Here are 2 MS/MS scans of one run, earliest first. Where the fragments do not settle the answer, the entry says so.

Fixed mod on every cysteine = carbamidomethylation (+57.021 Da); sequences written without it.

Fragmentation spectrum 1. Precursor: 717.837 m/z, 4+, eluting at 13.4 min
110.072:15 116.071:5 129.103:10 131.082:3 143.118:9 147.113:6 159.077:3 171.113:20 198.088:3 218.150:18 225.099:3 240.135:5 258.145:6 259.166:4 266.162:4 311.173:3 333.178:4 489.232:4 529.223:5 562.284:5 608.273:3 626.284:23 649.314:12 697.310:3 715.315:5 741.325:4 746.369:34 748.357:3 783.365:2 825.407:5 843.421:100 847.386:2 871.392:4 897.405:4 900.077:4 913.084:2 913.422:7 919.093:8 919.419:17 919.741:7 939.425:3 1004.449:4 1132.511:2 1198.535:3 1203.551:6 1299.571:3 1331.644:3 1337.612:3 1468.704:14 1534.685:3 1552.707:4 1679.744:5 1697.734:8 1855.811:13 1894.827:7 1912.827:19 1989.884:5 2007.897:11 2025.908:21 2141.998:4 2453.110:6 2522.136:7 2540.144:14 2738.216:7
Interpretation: LGSASSSHTSIQEN[+0.9840]HKASSDPPSTQDAK (high)
Modifications: deamidation on N14
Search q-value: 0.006
Source protein: Calcium/calmodulin-dependent protein kinase type IV (Camk4, P08414)
What each peak is:
ion	m/z
imm. H	110.072
y1-H2O	129.103
internal SA-CO	131.082
a2	143.118
y1	147.113
internal SA	159.077
b2	171.113
y2	218.150
internal SH	225.099
b3-H2O	240.135
b3	258.145
internal HK	266.162
b4-H2O	311.173
y3	333.178
internal PSTQD	529.223
y5	562.284
y6	649.314
y7	746.369
y15-H2O²⁺	783.365
y8-H2O	825.407
y8	843.421
y24³⁺	847.386
b10-H2O	897.405
y26³⁺	900.077
y27³⁺	919.093
y27³⁺ 13C	919.419
b20-H2O²⁺	1004.449
y11	1132.511
y12	1203.551
y13	1331.644
y14	1468.704
b20-H2O	2007.897
b20	2025.908
y20	2141.998
y23	2453.110
y24-H2O	2522.136
y24	2540.144
y27-NH3	2738.216

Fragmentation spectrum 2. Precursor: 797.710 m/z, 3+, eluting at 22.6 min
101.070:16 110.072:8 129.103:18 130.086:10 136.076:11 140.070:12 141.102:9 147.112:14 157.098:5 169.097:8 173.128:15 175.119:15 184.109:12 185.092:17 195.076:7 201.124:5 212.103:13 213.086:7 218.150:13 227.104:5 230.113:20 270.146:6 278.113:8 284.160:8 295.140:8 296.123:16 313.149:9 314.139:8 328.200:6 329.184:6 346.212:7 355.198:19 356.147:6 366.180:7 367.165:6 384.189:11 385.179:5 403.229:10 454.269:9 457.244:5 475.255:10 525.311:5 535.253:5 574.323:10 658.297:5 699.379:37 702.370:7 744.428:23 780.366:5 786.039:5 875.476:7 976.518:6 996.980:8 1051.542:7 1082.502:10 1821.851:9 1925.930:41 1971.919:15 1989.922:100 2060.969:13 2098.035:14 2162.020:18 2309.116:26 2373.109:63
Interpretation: no peptide assigned

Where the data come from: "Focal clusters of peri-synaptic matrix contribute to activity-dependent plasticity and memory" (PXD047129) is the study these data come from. The sample was prepared from Mus musculus. The study asks whether activity-dependent remodelling of peri-synaptic extracellular matrix carrying CS56 chondroitin sulfate glycoepitopes contributes to synaptic plasticity and memory in mice. CS56 co-immunoprecipitation from synaptosomal and light membrane fractions was analysed by in-gel digestion and LC-MS/MS to identify CS56-carrying or CS56-binding synaptic proteins. Enzymatic digestion was performed using trypsin. The mass spectrometer was Q Exactive HF.